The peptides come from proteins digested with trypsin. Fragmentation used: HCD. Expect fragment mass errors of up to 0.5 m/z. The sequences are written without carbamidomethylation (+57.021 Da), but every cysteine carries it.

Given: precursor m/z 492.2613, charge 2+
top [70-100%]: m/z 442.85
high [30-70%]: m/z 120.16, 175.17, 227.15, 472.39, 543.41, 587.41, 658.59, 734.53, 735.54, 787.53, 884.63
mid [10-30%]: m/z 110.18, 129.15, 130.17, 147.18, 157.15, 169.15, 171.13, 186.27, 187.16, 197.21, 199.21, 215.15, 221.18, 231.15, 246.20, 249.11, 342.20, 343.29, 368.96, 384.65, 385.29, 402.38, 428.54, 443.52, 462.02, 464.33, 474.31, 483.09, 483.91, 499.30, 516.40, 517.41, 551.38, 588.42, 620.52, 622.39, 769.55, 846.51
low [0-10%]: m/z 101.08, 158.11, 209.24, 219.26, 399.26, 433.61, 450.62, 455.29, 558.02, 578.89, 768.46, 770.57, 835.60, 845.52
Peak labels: 442.85 -> y8^2; 787.53 -> y7; 658.59 -> y6; 543.41 -> y5; 884.63 -> y8; 175.17 -> y1; 472.39 -> y4; 169.15 -> a2; 197.21 -> b2
Candidate: VPEDAPTVR
ID confidence: confident
Mods: none; Molecular formula: C42H70N12O15; Calculated mass: 982.5084 Da; Explained intensity: 30%; From protein: Fe-S metabolism associated domain-containing protein (DR_0216, Q9RXU0); Position in protein: 80-88